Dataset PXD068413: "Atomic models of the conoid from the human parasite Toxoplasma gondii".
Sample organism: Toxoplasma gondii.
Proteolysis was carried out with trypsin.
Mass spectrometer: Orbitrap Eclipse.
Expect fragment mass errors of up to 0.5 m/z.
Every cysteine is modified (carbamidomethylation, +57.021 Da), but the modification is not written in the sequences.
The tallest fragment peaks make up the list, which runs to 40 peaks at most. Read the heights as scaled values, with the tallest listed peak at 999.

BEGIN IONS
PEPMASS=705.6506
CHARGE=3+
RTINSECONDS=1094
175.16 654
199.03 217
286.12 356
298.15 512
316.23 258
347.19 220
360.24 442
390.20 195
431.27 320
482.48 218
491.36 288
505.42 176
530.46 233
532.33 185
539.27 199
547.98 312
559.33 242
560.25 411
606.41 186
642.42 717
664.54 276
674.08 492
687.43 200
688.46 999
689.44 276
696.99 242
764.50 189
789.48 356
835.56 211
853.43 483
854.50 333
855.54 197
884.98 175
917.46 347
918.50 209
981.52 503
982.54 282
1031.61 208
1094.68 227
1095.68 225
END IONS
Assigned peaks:
175.16 y1
347.19 b4
505.42 y5
532.33 y16^3
606.41 y6
764.50 y8
835.56 y9
884.98 y18^2
Hits:
  SGDSSSVRGEASCASATSGVSR	probable
Molecular formula: C79H135N29O37S
Calculated mass: 2113.9294 Da
Mass error: +0.3 ppm
Share of listed intensity explained: 16%
Bonds covered: 7 of 21
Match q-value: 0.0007
Taxon: Toxoplasma gondii
Measured neutral mass: 2113.930 Da
Order taken from the database: S1-S4, V7-C13, S15-A16, S18-S21